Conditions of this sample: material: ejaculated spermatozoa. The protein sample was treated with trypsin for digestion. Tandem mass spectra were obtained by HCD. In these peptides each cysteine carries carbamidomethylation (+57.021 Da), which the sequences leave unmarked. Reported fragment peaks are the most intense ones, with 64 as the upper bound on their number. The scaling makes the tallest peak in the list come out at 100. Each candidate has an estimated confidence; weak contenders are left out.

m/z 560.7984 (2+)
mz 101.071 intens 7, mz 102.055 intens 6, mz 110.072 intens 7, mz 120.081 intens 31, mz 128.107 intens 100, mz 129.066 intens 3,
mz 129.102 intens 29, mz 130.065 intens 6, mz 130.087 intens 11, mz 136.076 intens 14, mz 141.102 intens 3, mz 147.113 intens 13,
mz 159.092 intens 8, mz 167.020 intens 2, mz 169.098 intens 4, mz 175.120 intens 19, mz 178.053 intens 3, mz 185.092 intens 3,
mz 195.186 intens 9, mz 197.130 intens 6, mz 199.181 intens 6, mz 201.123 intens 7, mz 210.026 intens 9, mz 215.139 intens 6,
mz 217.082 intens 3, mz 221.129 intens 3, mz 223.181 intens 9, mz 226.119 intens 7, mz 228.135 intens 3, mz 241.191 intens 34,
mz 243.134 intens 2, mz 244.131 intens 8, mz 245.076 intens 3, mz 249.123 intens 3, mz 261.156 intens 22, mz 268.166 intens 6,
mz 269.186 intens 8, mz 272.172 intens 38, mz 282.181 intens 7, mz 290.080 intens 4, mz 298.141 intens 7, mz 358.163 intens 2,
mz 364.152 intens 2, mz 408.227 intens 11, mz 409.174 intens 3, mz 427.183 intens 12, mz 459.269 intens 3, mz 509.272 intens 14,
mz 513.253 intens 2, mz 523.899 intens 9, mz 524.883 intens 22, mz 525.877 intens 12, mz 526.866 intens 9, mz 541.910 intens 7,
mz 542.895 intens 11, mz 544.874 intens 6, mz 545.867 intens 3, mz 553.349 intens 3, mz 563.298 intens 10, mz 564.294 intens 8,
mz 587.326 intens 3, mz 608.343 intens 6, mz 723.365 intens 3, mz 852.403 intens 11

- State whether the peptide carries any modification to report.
  Yes, specifically acetylation on the N-terminus.

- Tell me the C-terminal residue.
  Lysine, K.

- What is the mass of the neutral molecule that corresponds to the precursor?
  Take the m/z, subtract 1.00728, multiply what remains by 2, and you get 1119.582 Da.

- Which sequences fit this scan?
  [+42.0106]-LLEDVTFNK, 99%

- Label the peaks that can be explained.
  {"102.055": "immonium E", "120.081": "immonium F", "128.107": "a1", "129.102": "y1-H2O", "130.087": "y1-NH3", "147.113": "y1", "201.123": "int. VT", "215.139": "int. LE-CO", "217.082": "int. ED-CO", "221.129": "int. TF-CO", "241.191": "a2", "243.134": "int. LE", "244.131": "y2-NH3", "245.076": "int. ED", "249.123": "int. TF", "261.156": "y2", "269.186": "b2", "358.163": "int. LED", "408.227": "y3", "509.272": "y4", "513.253": "b4", "608.343": "y5", "723.365": "y6", "852.403": "y7"}

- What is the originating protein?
  Dynein axonemal heavy chain 8 (DNAH8, Q96JB1), residues 3611 to 3619.